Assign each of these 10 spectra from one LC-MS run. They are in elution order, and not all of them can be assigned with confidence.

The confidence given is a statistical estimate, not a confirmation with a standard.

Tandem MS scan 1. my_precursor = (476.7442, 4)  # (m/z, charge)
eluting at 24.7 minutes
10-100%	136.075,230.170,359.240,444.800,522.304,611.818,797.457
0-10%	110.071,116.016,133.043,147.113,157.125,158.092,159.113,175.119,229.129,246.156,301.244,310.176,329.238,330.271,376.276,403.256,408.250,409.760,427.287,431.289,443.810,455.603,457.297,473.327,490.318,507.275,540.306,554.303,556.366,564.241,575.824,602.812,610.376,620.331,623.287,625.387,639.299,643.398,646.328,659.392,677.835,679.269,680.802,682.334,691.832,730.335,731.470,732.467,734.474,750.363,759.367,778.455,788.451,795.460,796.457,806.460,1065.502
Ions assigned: y1 (175.119) | y2 (246.156) | y3 (359.240) | y4 (522.304) | y5 (682.334) | y9++ (623.287) | y10++ (680.802) | y11++ (730.335) | b4 (659.392) | b5++ (408.250) | b7++ (554.303) | b8++ (611.818) | b9++ (691.832) | y1-NH3 (158.092) | y2-NH3 (229.129) | b2-H2O (427.287) | b8-H2O++ (602.812) | a1 (330.271) | internal DRYE (564.241) | imm(C(cam)) (133.043) | imm(Y) (136.075) | whole tag (230.170)
Peptide call: K(+229.16)SVDRYEDC(+57.02)YLAR
Confidence in the match: 70%
Runners-up: (+229.16)-KSVDRYEDC(+57.02)YLAR, 25%
Organism: Felis catus
Measured neutral mass: 1902.948 Da

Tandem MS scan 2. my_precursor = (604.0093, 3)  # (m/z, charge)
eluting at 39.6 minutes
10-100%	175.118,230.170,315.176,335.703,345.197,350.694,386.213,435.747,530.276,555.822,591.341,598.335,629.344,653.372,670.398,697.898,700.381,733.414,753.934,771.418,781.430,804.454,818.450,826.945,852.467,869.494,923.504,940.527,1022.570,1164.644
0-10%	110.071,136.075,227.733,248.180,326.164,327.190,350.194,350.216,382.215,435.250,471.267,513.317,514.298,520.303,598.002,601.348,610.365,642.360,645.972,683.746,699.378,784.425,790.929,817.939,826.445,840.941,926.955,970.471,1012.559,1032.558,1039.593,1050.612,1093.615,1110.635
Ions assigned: y1 (175.118) | y5 (670.398) | y5++ (335.703) | y7 (869.494) | y7++ (435.250) | y8 (940.527) | y9 (1039.593) | y9++ (520.303) | y10 (1110.635) | y10++ (555.822) | y11++ (591.341) | y13++ (697.898) | y14++ (733.414) | b1 (345.197) | b3 (530.276) | b4 (629.344) | b5 (700.381) | b6 (771.418) | b9 (1012.559) | b13++ (753.934) | b14++ (818.450) | y5-NH3 (653.372) | y5-NH3++ (327.190) | y6-NH3 (781.430) | y9-NH3 (1022.570) | y10-NH3 (1093.615) | y11-NH3 (1164.644) | a4 (601.348) | parent-H2O+++ (598.002) | parent-NH3+++ (598.335) | whole tag (230.170)
Peptide call: (+229.16)-N(+0.98)ANVAAVAAQPLRER
Confidence in the match: 99%
Precursor mass error: +0.0 ppm
Organism: Felis catus
Measured neutral mass: 1809.006 Da
Order not shown by the fragments: P11-R13

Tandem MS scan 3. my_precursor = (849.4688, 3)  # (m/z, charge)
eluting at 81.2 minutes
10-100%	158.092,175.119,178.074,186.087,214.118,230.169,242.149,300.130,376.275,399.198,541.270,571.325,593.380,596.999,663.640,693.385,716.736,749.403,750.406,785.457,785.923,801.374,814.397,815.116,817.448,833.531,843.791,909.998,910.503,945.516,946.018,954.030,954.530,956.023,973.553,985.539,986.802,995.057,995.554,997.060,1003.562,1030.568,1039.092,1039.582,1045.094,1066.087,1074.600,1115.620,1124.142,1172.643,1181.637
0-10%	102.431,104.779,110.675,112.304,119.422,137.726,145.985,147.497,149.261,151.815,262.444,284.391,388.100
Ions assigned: y1 (175.119) | y7 (785.457) | y9 (985.539) | y10++ (571.325) | y17++ (954.030) | y18++ (1003.562) | y19++ (1039.092) | y20++ (1074.600) | y21++ (1124.142) | b2 (186.087) | b3 (300.130) | b4 (399.198) | b6 (541.270) | y16-NH3++ (909.998) | y17-NH3++ (945.516) | y18-NH3++ (995.057) | y19-NH3++ (1030.568) | y21-NH3++ (1115.620) | y22-NH3++ (1172.643) | a2 (158.092) | parent-NH3+++ (843.791) | internal NV (214.118) | internal QL (242.149) | y16-NH3++ isotope (910.503) | y17-NH3++ isotope (946.018) | y17++ isotope (954.530) | y18-NH3++ isotope (995.554)
Peptide call: NANVAAVAAQPLRERAEALGQQLR
Confidence in the match: 90%
Precursor mass error: +0.3 ppm
Organism: Felis catus
Measured neutral mass: 2545.385 Da
Order not shown by the fragments: N1-A2, A8-E14, A16-E17, A18-L23

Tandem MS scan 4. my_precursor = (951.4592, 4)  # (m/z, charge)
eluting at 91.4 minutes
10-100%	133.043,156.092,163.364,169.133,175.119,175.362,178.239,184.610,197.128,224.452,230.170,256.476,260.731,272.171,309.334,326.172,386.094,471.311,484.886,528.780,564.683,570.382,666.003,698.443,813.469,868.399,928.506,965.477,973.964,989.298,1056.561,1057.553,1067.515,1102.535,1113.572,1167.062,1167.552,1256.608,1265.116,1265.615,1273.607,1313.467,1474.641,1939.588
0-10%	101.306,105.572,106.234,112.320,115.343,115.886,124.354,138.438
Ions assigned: y1 (175.119) | y2 (272.171) | y7 (868.399) | y13 (1474.641) | y15++ (973.964) | y18++ (1102.535) | y19++ (1167.062) | y21++ (1265.116) | b2 (471.311) | b3 (570.382) | b4 (698.443) | b5 (813.469) | b7 (1056.561) | b8 (1113.572) | b9 (1273.607) | y21-NH3++ (1256.608) | internal PV-CO (169.133) | internal PV (197.128) | internal PVE (326.172) | imm(C(cam)) (133.043) | whole tag (230.170) | y21++ isotope (1265.615)
Peptide call: (+229.16)-IQVQDNEGC(+57.02)PVEASVK(+229.16)DNGNGTYSC(+57.02)SYVPR at M+1
Confidence in the match: 90%
Organism: Felis catus
Measured neutral mass: 3801.808 Da (M+1 peak)
Order not shown by the fragments: I1-Q2, N6-E7, P10-V11, A13-V15, K16-D17, N18-Y23, S24-V28

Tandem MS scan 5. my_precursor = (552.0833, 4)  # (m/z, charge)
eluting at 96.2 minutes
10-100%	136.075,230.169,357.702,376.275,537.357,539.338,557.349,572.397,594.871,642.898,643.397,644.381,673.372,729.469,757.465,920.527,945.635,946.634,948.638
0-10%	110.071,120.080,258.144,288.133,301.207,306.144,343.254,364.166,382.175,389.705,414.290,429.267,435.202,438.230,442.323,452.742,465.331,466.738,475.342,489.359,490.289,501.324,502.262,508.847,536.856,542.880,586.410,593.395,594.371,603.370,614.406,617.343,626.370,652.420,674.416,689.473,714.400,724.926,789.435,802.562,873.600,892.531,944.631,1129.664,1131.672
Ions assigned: y1 (376.275) | y2 (475.342) | y3 (572.397) | y4++ (465.331) | y5++ (508.847) | y6++ (537.357) | y7++ (594.871) | y8++ (643.397) | y8+++ (429.267) | y9++ (724.926) | b1 (343.254) | b2 (442.323) | b3 (557.349) | b4 (644.381) | b5 (757.465) | b6 (920.527) | b3-H2O (539.338) | b4-H2O (626.370) | a5 (729.469) | a6 (892.531) | internal DGSK(+229.16) (617.343) | internal PDGSK(+229.16) (714.400) | imm(Y) (136.075) | whole tag (230.169)
Peptide call: (+229.16)-LVN(+0.98)SLYPDGSK(+229.16)PVK(+229.16)
Confidence in the match: 99%
Precursor mass error: +0.7 ppm
Organism: Felis catus
Measured neutral mass: 2204.304 Da
Order not shown by the fragments: none

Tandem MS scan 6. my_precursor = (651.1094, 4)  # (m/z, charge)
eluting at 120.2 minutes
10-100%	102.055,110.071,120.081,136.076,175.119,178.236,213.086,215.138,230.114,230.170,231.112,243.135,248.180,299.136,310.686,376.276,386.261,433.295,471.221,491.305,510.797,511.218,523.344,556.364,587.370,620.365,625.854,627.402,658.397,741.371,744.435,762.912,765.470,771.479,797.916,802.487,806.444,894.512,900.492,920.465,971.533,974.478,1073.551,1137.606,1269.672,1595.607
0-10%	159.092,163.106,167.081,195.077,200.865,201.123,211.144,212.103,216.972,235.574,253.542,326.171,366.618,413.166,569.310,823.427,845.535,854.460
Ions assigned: y1 (376.276) | y2 (523.344) | y4 (765.470) | y5 (894.512) | b2 (230.114) | b6 (900.492) | b7 (971.533) | b10 (1269.672) | b12++ (741.371) | b13++ (797.916) | b14++ (854.460) | b2-H2O (212.103) | b2-NH3 (213.086) | internal PNS (299.136) | internal PDI (326.171) | internal PNSPD (511.218) | internal PTK(+229.16) (556.364) | internal PTK(+229.16)A (627.402) | imm(E) (102.055) | imm(F) (120.081) | whole tag (230.170)
Peptide call: TQDPTK(+229.16)APNSPDILEIEFK(+229.16)
Confidence in the match: 99%
Precursor mass error: -0.7 ppm
Organism: Felis catus
Measured neutral mass: 2600.408 Da
Order not shown by the fragments: T1-Q2, D3-K6, P8-S10, P11-D12, I16-E17

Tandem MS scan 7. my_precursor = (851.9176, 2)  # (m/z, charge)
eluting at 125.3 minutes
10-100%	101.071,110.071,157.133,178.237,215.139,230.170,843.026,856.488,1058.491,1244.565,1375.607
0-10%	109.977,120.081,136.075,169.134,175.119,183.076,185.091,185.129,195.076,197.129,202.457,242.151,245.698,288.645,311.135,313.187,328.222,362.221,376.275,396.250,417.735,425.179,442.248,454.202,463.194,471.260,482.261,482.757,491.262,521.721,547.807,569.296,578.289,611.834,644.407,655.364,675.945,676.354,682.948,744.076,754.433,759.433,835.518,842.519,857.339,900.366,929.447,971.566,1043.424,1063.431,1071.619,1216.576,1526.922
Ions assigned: y2 (215.139) | y3 (328.222) | b2 (185.129) | b3 (313.187) | b9 (929.447) | b10 (1058.491) | b11 (1244.565) | b12 (1375.607) | y2-H2O (197.129) | a2 (157.133) | a11 (1216.576) | internal GTHE (425.179) | imm(Q) (101.071) | imm(H) (110.071) | imm(Y) (136.075)
Peptide call: AIQYGTGTHEWMLPV
Confidence in the match: 99%
Precursor mass error: +1.3 ppm
Organism: Felis catus
Measured neutral mass: 1701.821 Da
Order not shown by the fragments: A1-I2, Y4-H9, P14-V15

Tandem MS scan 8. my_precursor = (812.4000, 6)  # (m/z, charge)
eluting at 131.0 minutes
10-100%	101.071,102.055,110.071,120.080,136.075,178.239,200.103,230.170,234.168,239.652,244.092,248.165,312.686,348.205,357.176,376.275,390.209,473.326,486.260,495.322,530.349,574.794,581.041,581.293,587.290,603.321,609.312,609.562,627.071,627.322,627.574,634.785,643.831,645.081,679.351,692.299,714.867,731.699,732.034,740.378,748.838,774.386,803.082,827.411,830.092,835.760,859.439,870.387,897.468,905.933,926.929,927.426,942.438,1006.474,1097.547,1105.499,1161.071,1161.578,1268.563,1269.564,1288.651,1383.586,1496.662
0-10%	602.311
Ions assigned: y3 (390.209) | y5 (603.321) | y6 (740.378) | y7 (827.411) | y8 (942.438) | y9 (1105.499) | y10 (1268.563) | y10++ (634.785) | y11 (1383.586) | y11++ (692.299) | y12 (1496.662) | y12++ (748.838) | y14++ (870.387) | y15++ (926.929) | b2 (495.322) | b2++ (248.165) | b3++ (312.686) | b4++ (348.205) | b6++ (486.260) | b8++ (587.290) | b9++ (643.831) | b10++ (679.351) | b11++ (714.867) | b17+++ (731.699) | b18++ (1161.071) | b18+++ (774.386) | b20+++ (835.760) | b21++ (1288.651) | b21+++ (859.439) | b2-NH3++ (239.652) | internal AQ (200.103) | internal QD (244.092) | internal VEQ (357.176) | imm(Q) (101.071) | imm(E) (102.055) | imm(H) (110.071) | imm(F) (120.080) | imm(Y) (136.075) | whole tag (230.170) | b17+++ isotope (732.034) | y15++ isotope (927.426) | b18++ isotope (1161.578) | y10 isotope (1269.564)
Peptide call: K(+229.16)HEAFESDLAAHQDRVEQIAAIAQELNELDYYDSHNVNTR
Confidence in the match: 75%
Runners-up: (+229.16)-KHEAFESDLAAHQDRVEQIAAIAQELNELDYYDSHNVNTR, 25%
Organism: Felis catus
Measured neutral mass: 4868.356 Da

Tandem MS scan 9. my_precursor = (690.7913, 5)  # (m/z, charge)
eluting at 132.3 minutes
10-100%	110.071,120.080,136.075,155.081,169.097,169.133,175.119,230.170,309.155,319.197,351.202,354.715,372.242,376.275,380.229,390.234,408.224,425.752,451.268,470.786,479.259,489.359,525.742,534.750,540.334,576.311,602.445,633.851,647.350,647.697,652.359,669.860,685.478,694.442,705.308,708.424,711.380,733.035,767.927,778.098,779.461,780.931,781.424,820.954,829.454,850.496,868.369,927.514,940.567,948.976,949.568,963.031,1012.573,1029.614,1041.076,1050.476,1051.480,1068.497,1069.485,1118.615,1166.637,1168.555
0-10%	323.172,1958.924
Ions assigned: y1 (175.119) | y8 (940.567) | y8++ (470.786) | y11++ (652.359) | y14++ (780.931) | y15++ (829.454) | y17++ (927.514) | y18++ (963.031) | y19++ (1012.573) | y20++ (1041.076) | y23++ (1166.637) | y23+++ (778.098) | b2 (372.242) | b4 (540.334) | b6 (708.424) | b7 (779.461) | b8 (850.496) | b9 (949.568) | internal PGPG (309.155) | internal PAPG (323.172) | internal PAPAA (408.224) | internal PAPAAA (479.259) | imm(F) (120.080) | whole tag (230.170)
Peptide call: (+229.16)-AAPAPAAAVPAPGPGVAPVPTGVFTDVPVSNIRR at M+1
Confidence in the match: 90%
Organism: Felis catus
Measured neutral mass: 3448.920 Da (M+1 peak)
Order not shown by the fragments: A1-A2, P3-A4, P5-A6, P10-A11, P12-P14, P18-V19, T21-V23, F24-D26, V27-R33

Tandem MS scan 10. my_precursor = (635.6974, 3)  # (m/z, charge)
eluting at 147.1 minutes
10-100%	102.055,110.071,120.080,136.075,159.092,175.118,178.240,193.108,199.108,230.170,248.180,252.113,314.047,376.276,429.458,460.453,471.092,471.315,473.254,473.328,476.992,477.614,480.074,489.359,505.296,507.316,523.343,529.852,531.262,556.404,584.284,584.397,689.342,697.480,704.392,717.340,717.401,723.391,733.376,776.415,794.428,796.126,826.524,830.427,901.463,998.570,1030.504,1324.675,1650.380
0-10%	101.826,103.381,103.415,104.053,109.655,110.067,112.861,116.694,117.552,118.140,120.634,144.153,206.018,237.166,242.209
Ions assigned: y1 (376.276) | y2 (507.316) | y4 (723.391) | y5 (794.428) | b3 (471.315) | b4 (584.397) | b5 (697.480) | b6 (826.524) | b8 (998.570) | y5-H2O (776.415) | a4 (556.404) | imm(E) (102.055) | imm(M) (104.053) | whole tag (230.170)
Peptide call: (+229.16)-ALGLLEN(+0.98)GLASEMK(+229.16)
Confidence in the match: 90%
Precursor mass error: +0.5 ppm
Organism: Felis catus
Measured neutral mass: 1904.070 Da
Order not shown by the fragments: A1-G3, N7-G8, S11-E12

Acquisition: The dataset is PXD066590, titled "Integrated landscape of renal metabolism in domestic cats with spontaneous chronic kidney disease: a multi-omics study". Species sampled: Felis catus. Experimental condition: material: kidney medulla. Proteins were subjected to digestion with trypsin. Note that the instrument was Orbitrap Fusion Lumos.